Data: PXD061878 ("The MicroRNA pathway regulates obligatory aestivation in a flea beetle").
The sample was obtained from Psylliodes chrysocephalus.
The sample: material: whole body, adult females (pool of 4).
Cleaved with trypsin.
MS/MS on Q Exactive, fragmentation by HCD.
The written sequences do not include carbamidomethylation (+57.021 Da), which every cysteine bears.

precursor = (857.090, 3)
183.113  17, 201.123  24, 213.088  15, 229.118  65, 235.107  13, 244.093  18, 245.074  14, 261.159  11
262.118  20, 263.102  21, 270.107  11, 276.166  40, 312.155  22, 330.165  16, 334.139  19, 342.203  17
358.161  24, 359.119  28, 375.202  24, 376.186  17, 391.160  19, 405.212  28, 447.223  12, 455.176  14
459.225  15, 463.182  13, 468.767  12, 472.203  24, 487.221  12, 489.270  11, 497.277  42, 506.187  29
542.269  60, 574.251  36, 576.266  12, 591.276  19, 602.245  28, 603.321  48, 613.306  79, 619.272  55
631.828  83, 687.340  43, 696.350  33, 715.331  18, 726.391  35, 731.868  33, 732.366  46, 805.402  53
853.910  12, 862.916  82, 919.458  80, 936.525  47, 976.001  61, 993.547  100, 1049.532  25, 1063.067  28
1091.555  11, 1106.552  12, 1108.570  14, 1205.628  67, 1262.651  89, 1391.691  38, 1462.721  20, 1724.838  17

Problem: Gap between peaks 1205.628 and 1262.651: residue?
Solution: The difference is 57.023, which corresponds to glycine (G), residue mass 57.021.

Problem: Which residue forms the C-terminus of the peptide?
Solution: R = arginine.

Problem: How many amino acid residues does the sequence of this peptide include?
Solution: The peptide has 23 residues.

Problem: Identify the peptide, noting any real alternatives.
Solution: LDENFLIDFAEGPDGPLLAHETR
Posterior probability: 0.99

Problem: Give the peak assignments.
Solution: y2 = 276.166, y3 = 405.212, y4 = 542.269, y5 = 613.306, y6 = 726.391, y8 = 936.525, y8 2+ = 468.767, y9 = 993.547, y9 2+ = 497.277, y10 = 1108.570, y11 = 1205.628, y11 2+ = 603.321, y12 = 1262.651, y12 2+ = 631.828, y13 = 1391.691, y13 2+ = 696.350, y14 = 1462.721, y14 2+ = 731.868, y15 2+ = 805.402, y16 = 1724.838, y16 2+ = 862.916, y17 2+ = 919.458, y18 2+ = 976.001, y19 2+ = 1049.532, y20 2+ = 1106.552, b2 = 229.118, b3 = 358.161, b4 = 472.203, b5 = 619.272, y10-NH3 = 1091.555, y13-H2O 2+ = 687.340, y16-H2O 2+ = 853.910, b4-NH3 = 455.176, b5-NH3 = 602.245, b6-NH3 = 715.331, a2 = 201.123, a3 = 330.165, a5 = 591.276, int(PD) = 213.088, int(DF-CO) = 235.107, int(EN) = 244.093, int(FL) = 261.159, int(NF) = 262.118, int(DF) = 263.102, int(GPD) = 270.107, int(DFA) = 334.139, int(LID) = 342.203, int(DEN) = 359.119, int(NFL) = 375.202, int(IDF) = 376.186, int(ENF) = 391.160, int(IDFA) = 447.223, int(DFAE) = 463.182, int(FLID) = 489.270, int(DENF) = 506.187, y14 2+ isotope = 732.366

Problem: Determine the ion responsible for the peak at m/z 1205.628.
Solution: m/z 1205.628 is assigned as y11, that is, the last 11 residues (PDGPLLAHETR), charge 1+.

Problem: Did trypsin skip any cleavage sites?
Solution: No.